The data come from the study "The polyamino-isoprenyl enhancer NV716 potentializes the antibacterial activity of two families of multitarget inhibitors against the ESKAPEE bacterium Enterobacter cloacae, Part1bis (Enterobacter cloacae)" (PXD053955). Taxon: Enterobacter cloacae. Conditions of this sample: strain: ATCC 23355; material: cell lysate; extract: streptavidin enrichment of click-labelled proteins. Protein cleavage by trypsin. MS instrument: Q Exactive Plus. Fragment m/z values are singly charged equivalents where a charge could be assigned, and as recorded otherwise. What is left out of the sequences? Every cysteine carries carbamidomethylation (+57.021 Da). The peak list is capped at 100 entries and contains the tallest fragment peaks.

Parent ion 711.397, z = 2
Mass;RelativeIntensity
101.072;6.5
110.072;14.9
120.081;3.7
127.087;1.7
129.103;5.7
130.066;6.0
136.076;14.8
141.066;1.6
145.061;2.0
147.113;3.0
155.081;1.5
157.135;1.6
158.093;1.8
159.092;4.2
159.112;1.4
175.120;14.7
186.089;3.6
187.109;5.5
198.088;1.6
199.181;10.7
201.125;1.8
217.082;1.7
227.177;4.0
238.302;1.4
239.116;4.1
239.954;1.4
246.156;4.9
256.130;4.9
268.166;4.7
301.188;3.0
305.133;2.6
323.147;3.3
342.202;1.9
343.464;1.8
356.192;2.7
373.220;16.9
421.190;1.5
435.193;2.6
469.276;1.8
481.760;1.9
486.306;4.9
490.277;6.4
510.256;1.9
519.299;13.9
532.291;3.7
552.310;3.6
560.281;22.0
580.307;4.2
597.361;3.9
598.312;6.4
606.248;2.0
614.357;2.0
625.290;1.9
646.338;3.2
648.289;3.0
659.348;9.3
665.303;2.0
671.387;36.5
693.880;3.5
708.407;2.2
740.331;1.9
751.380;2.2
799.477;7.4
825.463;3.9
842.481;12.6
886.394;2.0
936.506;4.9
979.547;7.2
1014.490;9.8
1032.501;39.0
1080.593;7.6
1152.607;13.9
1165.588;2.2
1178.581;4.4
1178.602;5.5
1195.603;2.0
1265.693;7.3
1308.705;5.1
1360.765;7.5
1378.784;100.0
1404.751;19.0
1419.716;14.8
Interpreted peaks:
y1	175.120
y3	373.220
y4	486.306
y5	614.357
y6	671.387
y7	842.481
y8	979.547
y8^2+	490.277
y9	1080.593
y10	1195.603
y10^2+	598.312
y11	1308.705
b2	227.177
b3	342.202
b5	580.307
b8	936.506
y1-NH3	158.093
y3-NH3	356.192
y4-NH3	469.276
y7-NH3	825.463
y8-NH3^2+	481.760
y9-NH3^2+	532.291
y10-NH3	1178.581
y11-NH3^2+	646.338
a2	199.181
Q immonium	101.072
H immonium	110.072
Suggested sequence: LLDTHK[+43.0058]GQLPTR
Conf.: 90%
Competing matches: none found
PTMs: carbamylation on K6
Molecular formula: C61H104N20O19
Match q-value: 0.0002
Measured neutral mass: 1420.779 Da
Order not shown by the fragments: P10-T11